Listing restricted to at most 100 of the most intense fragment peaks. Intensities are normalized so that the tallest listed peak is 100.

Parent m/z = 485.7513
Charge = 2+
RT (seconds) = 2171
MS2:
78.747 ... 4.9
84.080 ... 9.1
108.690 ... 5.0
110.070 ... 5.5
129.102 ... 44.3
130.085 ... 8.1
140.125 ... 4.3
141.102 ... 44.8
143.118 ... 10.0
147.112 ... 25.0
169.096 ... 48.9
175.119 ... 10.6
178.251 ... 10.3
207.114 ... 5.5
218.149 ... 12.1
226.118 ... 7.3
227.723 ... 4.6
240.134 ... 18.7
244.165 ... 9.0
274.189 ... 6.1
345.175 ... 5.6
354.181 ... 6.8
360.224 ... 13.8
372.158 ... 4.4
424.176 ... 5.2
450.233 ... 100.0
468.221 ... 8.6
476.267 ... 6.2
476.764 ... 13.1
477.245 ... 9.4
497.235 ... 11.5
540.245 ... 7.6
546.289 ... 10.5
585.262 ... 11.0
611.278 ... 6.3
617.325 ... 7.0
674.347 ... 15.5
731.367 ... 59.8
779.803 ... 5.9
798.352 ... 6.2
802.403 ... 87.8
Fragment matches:
m/z 84.08: immonium K-NH3
m/z 129.10: y1-H2O
m/z 130.09: y1-NH3
m/z 141.10: a2
m/z 147.11: y1
m/z 169.10: b2
m/z 218.15: y2
m/z 226.12: internal-PAG
m/z 240.13: b3
m/z 354.18: b5
m/z 360.22: y4
m/z 450.23: y11^2+
m/z 546.29: y6
m/z 611.28: b8
m/z 617.33: y7
m/z 674.35: y8
m/z 731.37: y9
m/z 802.40: y10
Interpretation: APAGGAADAAAK
Confidence: 0.99
PTMs: none
Precursor mass error: +0.1 ppm
Explained intensity: 75%
Cleavages seen: 9 of 11
Precursor neutral mass: 969.488 Da
Residues the ladder does not order: A7-D8

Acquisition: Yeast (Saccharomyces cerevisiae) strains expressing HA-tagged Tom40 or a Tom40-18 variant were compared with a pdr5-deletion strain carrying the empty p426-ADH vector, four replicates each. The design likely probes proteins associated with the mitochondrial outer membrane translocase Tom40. Recorded for this sample: organism: Saccharomyces cerevisiae. Protein cleavage by trypsin. Fragmentation | HCD.